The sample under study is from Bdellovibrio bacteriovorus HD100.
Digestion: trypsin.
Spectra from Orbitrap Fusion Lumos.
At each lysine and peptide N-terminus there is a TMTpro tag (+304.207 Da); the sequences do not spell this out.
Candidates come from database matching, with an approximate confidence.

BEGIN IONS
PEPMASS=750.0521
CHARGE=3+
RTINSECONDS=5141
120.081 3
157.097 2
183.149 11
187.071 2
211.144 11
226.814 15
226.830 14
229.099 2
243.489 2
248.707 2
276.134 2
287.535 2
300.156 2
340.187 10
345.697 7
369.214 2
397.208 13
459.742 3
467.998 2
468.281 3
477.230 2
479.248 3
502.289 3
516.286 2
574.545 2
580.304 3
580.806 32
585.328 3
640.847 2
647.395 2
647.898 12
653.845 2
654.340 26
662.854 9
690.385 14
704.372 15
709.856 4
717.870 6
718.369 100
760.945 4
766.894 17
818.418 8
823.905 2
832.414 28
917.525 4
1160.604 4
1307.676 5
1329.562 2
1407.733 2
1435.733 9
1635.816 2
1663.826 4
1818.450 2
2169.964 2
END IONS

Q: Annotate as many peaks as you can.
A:
| m/z | ion |
|---|---|
| 585.328 | y6 |
| 690.385 | b3 |
| 345.697 | b3(2+) |
| 459.742 | b5(2+) |
| 516.286 | b6(2+) |
| 1160.604 | b7 |
| 580.806 | b7(2+) |
| 1307.676 | b8 |
| 654.340 | b8(2+) |
| 1435.733 | b9 |
| 718.369 | b9(2+) |
| 766.894 | b10(2+) |
| 1663.826 | b11 |
| 832.414 | b11(2+) |
| 709.856 | b9-17(2+) |
| 823.905 | b11-17(2+) |
| 1407.733 | a9 |
| 157.097 | internal GV |
| 183.149 | internal PL-28 |
| 187.071 | internal EG |
| 211.144 | internal PL |
| 229.099 | internal PM |
| 276.134 | internal FQ |
| 300.156 | internal LEG |
| 340.187 | internal PLE |
| 397.208 | internal PLEG |
| 120.081 | immonium F |

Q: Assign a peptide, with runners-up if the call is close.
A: RNDPMLEFQPMPLEGVA (confident)

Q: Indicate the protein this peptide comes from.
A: Ribosomal subunit interface protein (B9G79_01475, A0A1Z3N4C5), residues 109 to 125.